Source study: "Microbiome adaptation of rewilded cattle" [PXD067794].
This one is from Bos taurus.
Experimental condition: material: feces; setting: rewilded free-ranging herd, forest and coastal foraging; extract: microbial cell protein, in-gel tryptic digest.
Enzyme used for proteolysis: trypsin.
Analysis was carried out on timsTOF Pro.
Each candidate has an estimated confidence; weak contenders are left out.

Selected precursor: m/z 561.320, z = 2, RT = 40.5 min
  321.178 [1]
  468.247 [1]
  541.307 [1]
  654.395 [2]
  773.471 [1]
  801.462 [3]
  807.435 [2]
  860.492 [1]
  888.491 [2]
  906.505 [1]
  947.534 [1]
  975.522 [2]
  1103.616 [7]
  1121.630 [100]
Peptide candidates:
1. LGVRDLFSSK (90%)
Modifications: none | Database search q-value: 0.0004 | Protein: Leukocyte elastase inhibitor (SERPINB1, Q1JPB0) | Species: Bos taurus | Observed mass: 1120.625 Da
Fragment assignments:
321.178: y3
468.247: y4
541.307: b5
654.395: b6
801.462: b7
888.491: b8
975.522: b9
773.471: a7
947.534: a9
1121.630: parent